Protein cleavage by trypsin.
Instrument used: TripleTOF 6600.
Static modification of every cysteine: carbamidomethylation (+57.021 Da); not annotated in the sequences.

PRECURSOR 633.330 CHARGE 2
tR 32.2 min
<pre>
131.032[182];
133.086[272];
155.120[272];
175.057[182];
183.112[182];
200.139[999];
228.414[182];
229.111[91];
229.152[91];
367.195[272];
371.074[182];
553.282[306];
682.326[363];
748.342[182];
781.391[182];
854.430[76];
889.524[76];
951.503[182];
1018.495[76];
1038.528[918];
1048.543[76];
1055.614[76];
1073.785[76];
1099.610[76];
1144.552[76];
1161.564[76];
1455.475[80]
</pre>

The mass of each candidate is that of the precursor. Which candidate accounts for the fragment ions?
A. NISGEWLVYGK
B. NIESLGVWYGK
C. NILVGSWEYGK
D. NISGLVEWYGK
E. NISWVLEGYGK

D, that is, NISGLVEWYGK. Count of matched b and y ions: 3 for A, 3 for B, 3 for C, 6 for D and 3 for E.

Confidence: high
Explained peaks:
200.139  a2
367.195  y3
553.282  y4
682.326  y5
781.391  y6
951.503  y8
1038.528  y9